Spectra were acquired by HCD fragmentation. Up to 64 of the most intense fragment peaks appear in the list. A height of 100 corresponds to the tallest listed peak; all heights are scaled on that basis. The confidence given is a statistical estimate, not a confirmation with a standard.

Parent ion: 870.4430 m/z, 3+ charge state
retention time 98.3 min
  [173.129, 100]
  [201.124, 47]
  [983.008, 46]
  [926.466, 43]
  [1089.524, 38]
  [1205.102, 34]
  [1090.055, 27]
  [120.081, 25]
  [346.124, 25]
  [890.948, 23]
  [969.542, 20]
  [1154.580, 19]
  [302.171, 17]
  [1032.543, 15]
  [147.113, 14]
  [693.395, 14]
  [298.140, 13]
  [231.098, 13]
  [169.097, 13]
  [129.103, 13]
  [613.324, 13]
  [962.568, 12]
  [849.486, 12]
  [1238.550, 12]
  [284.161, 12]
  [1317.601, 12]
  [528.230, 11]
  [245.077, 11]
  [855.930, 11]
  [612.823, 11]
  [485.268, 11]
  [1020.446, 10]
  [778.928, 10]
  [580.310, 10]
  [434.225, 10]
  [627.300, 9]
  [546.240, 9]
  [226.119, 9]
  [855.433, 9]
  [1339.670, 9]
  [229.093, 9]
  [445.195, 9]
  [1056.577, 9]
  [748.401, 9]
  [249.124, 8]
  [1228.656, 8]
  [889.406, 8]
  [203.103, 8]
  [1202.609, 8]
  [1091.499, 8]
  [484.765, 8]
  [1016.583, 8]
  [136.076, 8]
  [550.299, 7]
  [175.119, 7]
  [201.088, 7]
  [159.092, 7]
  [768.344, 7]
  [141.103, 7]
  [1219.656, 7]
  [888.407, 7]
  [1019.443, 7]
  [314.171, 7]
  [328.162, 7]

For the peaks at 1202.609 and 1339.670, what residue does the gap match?
Difference 137.061, in line with histidine (H) (residue mass 137.059).

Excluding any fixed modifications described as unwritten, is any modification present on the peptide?
No.

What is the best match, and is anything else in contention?
SLTEDVLAAALADHLPEDKWSAEK
Assignment confidence: confident, 99%
Other candidates: none

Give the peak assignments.
y1-H2O 129.103; y1 147.113; Imm-W 159.092; a2 173.129; int. AE 201.088; b2 201.124; int. TE-CO 203.103; int. TE 231.098; int. ED 245.077; b3-H2O 284.161; b3 302.171; int. TED 346.124; y4 434.225; int. TEDV 445.195; b5-H2O 528.230; b5 546.240; b6-H2O 627.300; y6 748.401; y15(2+) 855.433; y15(2+) 13C 855.930; y16(2+) 890.948; y17(2+) 926.466; y18(2+) 983.008; y19(2+) 1032.543; y9 1089.524; y20(2+) 1090.055; y21(2+) 1154.580; y10 1202.609; y22(2+) 1205.102; y11 1339.670

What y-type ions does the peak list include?
y1, y4, y6, y9, y10, y11, y15, y16, y17, y18, y19, y20, y21 and y22.

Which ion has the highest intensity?
mz=173.129; ion=a2; description=the first 2 residues (SL), charge 1+, minus CO